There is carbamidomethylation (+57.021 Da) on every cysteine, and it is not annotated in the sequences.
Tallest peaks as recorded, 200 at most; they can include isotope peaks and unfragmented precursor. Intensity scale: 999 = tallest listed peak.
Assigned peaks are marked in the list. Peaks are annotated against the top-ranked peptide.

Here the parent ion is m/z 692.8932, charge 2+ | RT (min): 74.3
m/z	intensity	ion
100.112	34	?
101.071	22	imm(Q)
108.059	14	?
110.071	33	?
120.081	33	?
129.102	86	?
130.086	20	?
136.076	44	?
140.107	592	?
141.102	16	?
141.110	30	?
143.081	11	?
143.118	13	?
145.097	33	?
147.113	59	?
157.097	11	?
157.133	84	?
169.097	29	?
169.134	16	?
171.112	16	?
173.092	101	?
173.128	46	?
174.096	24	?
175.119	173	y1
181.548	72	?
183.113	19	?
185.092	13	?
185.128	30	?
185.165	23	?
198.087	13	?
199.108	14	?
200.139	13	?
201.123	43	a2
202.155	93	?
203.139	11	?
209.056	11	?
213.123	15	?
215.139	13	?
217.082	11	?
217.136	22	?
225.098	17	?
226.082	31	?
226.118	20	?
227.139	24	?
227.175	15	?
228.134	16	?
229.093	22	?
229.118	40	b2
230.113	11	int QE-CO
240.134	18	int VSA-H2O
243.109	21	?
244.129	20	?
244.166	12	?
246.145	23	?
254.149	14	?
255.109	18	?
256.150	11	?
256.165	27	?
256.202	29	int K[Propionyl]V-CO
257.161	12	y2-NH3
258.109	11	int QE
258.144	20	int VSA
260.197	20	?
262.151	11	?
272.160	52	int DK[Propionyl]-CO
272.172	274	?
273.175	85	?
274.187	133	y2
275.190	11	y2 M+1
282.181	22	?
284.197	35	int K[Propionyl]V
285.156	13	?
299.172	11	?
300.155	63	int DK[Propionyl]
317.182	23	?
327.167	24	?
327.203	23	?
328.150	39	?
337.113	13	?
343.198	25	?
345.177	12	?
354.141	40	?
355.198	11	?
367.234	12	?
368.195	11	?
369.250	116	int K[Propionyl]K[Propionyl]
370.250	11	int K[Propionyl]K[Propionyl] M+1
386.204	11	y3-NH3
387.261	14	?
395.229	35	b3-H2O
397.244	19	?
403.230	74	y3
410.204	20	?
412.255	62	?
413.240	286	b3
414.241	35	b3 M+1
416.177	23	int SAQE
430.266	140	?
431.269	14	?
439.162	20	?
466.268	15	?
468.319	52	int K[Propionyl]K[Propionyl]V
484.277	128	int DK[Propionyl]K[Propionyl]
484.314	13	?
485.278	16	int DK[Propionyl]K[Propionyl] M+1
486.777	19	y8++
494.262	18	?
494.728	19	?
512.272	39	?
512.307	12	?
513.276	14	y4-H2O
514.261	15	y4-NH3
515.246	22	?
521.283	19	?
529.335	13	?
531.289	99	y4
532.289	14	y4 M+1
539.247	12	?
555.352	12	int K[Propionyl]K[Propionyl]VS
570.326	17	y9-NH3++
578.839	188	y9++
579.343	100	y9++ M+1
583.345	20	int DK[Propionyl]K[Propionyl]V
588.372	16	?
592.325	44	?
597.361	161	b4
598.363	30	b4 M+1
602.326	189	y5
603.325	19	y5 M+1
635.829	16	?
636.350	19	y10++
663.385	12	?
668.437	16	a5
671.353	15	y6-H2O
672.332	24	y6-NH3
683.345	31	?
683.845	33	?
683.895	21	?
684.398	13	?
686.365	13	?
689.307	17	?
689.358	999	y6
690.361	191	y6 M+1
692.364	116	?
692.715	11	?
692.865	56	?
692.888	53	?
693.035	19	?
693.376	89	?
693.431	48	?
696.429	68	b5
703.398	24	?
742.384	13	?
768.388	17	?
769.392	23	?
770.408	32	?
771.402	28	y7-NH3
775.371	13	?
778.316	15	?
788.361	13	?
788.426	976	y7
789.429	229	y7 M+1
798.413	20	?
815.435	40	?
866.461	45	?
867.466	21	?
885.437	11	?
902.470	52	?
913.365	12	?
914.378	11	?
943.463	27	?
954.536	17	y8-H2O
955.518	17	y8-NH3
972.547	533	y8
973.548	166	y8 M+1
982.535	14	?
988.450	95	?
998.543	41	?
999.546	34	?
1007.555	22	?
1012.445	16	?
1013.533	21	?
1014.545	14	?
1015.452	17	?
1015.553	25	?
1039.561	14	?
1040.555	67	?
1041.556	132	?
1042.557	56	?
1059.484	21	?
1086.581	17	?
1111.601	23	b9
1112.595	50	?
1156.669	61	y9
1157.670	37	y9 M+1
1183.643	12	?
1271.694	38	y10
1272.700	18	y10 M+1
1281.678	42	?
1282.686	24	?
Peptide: LDK[Propionyl]K[Propionyl]VSAQEVR (0.90)
Calculated monoisotopic mass: 1383.7722 Da
Precursor error: -0.2 ppm
Intensity explained: 54%
Backbone bonds with an ion: 10 of 10
Source protein: Ezrin (EZR, P15311)
Protein positions: 61-71
Taxon: Homo sapiens

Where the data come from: The study covers Escherichia coli and Homo sapiens. Recorded for this sample: strain: A549; material: cells; treatment: 4% formaldehyde fixation; dose: 1 mM labeling reagent; time: 30 min labeling; medium: Ham's F-12K with 10% FBS. Digest: trypsin. Acquisition details: instrument Orbitrap Eclipse, fragmentation HCD.